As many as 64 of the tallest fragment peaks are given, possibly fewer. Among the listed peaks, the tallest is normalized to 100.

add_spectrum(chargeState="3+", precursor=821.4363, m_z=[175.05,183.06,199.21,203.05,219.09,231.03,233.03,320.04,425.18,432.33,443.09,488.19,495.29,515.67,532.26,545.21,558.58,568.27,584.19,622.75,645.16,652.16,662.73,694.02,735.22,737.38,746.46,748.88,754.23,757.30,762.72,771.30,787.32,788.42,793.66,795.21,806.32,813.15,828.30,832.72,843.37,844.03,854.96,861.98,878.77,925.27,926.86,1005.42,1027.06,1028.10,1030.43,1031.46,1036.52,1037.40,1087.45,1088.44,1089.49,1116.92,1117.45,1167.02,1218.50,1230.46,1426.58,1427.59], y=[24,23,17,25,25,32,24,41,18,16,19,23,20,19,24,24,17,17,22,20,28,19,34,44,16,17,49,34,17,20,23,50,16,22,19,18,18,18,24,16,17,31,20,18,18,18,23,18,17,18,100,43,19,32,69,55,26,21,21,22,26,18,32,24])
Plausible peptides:
- TEAQIDKLHPIEPEESLPFIR [90%]
Modified residues: none
Molecular formula: C111H176N28O35
Calculated monoisotopic mass: 2461.2853 Da
Error: +0.7 ppm
Bond coverage: 6 of 20
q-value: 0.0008
Neutral mass: 2461.287 Da
Stretches of unproven order: T1-E2, A3-H9, P10-E12, E14-L17, P18-I20
Peak identities: 175.05 y1; 203.05 a2; 231.03 b2; 532.26 y4; 737.38 b13 2+; 843.37 y7-H2O; 1005.42 b18-H2O 2+; 1036.52 b9; 1087.45 y9; 1088.44 y9 isotope; 1116.92 y19 2+; 1426.58 y12; 1427.59 y12 isotope

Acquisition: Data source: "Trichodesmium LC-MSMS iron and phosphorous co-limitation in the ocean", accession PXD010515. Species: Trichodesmium erythraeum IMS101. Sample details: strain: IMS101. Digested with trypsin. Spectrometer: Orbitrap Fusion. Fragments were measured at unit resolution, so match them within 0.5 m/z.